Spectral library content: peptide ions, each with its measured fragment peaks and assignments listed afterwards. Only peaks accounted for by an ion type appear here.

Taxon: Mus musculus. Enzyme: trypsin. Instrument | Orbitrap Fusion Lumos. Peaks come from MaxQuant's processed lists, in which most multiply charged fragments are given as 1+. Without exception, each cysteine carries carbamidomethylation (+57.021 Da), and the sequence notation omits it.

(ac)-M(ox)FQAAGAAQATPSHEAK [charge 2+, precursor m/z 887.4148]
120.081,3 Imm-F
190.053,25 b1
200.103,2 int(QA)
218.150,4 y2
271.139,2 int(QAA)
276.133,23 int(FQ)
337.122,7 b2
347.171,7 int(FQA)
347.193,2 y3
401.181,1 b3-CH4SO
418.206,5 int(FQAA)
465.179,28 b3
472.218,6 b4-CH4SO
484.251,3 y4
536.216,72 b4
543.256,2 b5-CH4SO
571.282,2 y5
589.241,1 b5-H2O
607.254,16 b5
650.323,2 y6-H2O
655.328,1 y14++
664.274,20 b6
668.334,60 y6
710.841,2 y15-NH3++
719.358,2 y15++
735.313,13 b7
769.382,17 y7
806.350,6 b8
840.418,19 y8
951.450,10 y9-NH3
968.472,22 y9
1005.443,5 b10
1039.514,57 y10
1110.554,15 y11
1167.572,100 y12
1220.595,2 y13-H2O
1221.578,2 y13-NH3
1238.609,81 y13
1309.648,56 y14
1437.705,9 y15
1584.776,17 y16
Certainty: high, 99%